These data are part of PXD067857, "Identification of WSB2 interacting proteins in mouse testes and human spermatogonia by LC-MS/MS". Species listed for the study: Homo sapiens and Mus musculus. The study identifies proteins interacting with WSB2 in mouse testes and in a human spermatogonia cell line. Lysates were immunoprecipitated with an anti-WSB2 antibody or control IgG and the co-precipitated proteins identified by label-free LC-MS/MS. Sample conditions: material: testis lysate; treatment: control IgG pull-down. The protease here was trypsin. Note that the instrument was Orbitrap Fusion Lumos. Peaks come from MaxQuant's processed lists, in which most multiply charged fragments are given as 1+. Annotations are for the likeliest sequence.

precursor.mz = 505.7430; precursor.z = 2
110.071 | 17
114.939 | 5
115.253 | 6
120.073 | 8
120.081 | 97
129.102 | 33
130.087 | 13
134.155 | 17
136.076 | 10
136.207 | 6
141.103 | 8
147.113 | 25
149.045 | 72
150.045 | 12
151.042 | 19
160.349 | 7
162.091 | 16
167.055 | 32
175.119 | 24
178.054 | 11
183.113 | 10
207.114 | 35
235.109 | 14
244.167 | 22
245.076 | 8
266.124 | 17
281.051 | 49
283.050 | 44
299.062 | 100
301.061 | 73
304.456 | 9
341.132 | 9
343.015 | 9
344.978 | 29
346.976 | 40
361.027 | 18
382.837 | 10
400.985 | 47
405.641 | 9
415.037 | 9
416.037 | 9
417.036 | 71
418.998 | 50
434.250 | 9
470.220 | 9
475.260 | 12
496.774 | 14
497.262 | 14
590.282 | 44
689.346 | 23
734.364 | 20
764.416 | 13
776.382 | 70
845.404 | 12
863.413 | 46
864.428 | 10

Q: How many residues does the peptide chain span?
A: Number of residues: 9.

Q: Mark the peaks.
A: 147.11 (y(1)), 475.26 (y(4)), 590.28 (y(5)), 689.35 (y(6)), 776.38 (y(7)), 863.41 (y(8)), 235.11 (b(2)), 129.10 (y(1)-H2O), 130.09 (y(1)-NH3), 845.40 (y(8)-H2O), 207.11 (a(2)), 120.08 (Imm-F)

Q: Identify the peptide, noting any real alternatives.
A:
1. FSSVDEQAK - 99%

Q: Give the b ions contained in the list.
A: b2.

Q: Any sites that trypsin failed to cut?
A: Zero missed sites.

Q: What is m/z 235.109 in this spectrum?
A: m/z 235.109 is due to b(2), that is, the first 2 residues (FS), charge 1+.

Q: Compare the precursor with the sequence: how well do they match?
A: Calculated m/z: 505.7431; error: -0.2 ppm.